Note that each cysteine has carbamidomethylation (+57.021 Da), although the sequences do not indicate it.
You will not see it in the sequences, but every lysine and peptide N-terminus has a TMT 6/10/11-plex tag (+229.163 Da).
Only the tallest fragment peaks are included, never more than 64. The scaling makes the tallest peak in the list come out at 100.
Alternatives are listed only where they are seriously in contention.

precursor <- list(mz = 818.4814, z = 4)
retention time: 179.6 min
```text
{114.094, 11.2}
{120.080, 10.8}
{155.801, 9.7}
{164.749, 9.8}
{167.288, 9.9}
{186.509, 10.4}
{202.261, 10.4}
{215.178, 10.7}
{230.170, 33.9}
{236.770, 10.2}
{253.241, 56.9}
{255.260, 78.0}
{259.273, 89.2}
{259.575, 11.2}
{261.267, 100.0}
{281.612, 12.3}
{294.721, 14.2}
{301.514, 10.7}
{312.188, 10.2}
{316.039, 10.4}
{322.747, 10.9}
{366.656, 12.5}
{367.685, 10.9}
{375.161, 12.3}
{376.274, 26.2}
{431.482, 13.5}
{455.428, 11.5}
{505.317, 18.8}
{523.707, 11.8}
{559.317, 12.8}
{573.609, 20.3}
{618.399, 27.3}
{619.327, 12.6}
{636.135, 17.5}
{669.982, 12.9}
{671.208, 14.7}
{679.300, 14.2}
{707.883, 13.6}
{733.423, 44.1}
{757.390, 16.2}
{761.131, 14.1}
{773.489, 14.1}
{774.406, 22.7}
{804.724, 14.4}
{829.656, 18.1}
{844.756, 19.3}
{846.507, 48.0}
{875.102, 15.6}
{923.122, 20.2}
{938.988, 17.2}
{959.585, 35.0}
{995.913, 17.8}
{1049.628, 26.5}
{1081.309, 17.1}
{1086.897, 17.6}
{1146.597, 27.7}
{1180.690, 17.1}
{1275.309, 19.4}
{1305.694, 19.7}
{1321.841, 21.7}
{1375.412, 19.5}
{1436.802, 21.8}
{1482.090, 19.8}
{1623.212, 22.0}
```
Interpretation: KYIADTLGDKYAEGVILDLEK
Match probability: 90%
Other contenders: none close
Mods: only the fixed ones; Calculated monoisotopic mass: 3269.8934 Da; Share of listed intensity explained: 19%; Bonds covered: 7 of 20; Source protein: Dynein heavy chain, axonemal (MGAL_10B002493, A0A8B6FN07); Observed mass: 3269.896 Da; Stretches of unproven order: K1-D5, T6-V15
Interpreted peaks: 376.27 = y1, 505.32 = y2, 618.40 = y3, 733.42 = y4, 846.51 = y5, 959.59 = y6, 1049.63 = b5, 230.17 = tag ion

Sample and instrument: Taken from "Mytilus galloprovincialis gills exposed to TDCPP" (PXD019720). The sample is from Mytilus galloprovincialis. Sample conditions: run type: fraction series; material: gills; mixed conditions: control, solvent control (acetone) and TDCPP 10 µg/L at 7 and 28 days; extract: high pH reversed-phase peptide fraction; fraction: fraction 6. Proteolysis was carried out with trypsin. The peptides were measured on LTQ Orbitrap Elite.